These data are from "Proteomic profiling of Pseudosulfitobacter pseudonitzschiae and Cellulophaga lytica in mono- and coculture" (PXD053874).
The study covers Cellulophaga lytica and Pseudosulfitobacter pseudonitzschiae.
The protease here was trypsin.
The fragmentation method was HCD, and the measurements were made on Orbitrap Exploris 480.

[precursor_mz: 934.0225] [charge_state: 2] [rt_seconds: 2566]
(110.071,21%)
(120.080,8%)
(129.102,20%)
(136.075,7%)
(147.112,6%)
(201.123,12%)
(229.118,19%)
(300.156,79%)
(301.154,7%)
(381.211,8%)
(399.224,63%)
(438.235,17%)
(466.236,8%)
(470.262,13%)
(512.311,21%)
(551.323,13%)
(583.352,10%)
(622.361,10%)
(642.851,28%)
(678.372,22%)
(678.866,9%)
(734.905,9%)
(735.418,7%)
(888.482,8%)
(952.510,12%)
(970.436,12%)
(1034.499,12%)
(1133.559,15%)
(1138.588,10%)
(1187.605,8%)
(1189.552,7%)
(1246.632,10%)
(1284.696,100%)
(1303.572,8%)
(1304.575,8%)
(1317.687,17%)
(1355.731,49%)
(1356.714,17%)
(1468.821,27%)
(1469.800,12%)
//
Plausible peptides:
- DLAVIAPALDKINEAWK (90%)
PTMs: none
Elemental formula: C86H139N21O25
Precursor mass error: +2.9 ppm
Share of listed intensity explained: 64%
Protein: Chaperone protein DnaK (dnaK, F0RAD4)
Position in protein: 574-590
Taxon: Cellulophaga lytica
Neutral mass: 1866.030 Da
Residues the ladder does not order: D1-L2, P7-D10, K11-W16
Identified fragments: 129.102 [y1-H2O]; 147.112 [y1]; 201.123 [a2]; 229.118 [b2]; 300.156 [b3]; 381.211 [b4-H2O]; 399.224 [b4]; 512.311 [b5]; 583.352 [b6]; 642.851 [y11^2]; 678.372 [y12^2]; 734.905 [y13^2]; 888.482 [y7]; 1284.696 [y11]; 1355.731 [y12]; 1468.821 [y13]